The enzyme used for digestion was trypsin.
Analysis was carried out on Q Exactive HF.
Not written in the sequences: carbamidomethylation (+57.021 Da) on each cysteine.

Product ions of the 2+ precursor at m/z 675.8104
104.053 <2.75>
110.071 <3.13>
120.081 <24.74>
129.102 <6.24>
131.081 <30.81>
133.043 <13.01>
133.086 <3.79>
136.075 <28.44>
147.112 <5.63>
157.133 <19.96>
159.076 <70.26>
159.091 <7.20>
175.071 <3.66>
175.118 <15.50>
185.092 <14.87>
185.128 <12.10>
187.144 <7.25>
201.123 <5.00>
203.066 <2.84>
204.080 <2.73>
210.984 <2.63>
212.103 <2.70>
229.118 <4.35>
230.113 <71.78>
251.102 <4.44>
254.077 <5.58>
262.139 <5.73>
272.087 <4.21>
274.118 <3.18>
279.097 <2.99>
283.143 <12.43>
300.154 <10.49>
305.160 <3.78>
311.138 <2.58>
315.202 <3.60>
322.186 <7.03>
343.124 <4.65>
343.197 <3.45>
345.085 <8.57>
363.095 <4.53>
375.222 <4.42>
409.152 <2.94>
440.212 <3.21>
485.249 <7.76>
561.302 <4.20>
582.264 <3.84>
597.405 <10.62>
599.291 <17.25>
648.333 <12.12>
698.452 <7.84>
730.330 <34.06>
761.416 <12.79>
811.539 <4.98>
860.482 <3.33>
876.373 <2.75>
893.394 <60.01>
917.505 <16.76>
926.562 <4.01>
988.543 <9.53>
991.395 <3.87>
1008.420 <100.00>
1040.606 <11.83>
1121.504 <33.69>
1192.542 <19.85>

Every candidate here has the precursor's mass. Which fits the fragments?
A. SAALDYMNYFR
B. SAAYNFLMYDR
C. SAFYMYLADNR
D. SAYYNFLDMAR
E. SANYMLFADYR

Option: A; peptide: SAALDYMNYFR.

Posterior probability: 99%
Annotated peaks: immonium M 104.053; immonium F 120.081; a2 131.081; immonium Y 136.075; internal AL-CO 157.133; b2 159.076; y1 175.118; internal AL 185.128; internal LD-CO 201.123; b3-H2O 212.103; internal LD 229.118; b3 230.113; internal DY-CO 251.102; internal DY 279.097; internal ALD 300.154; y2-NH3 305.160; a4 315.202; y2 322.186; b4 343.197; internal YMN 409.152; b5-H2O 440.212; y3 485.249; y4-NH3 582.264; y4 599.291; y5 730.330; y6-NH3 876.373; y6 893.394; y7-NH3 991.395; y7 1008.420; y8 1121.504; y9 1192.542
Another precursor seems to contribute: FYNDLTPILVR (2+), giving b2 311.138; y5 597.405; y6 698.452; y7 811.539; y8 926.562; y9 1040.606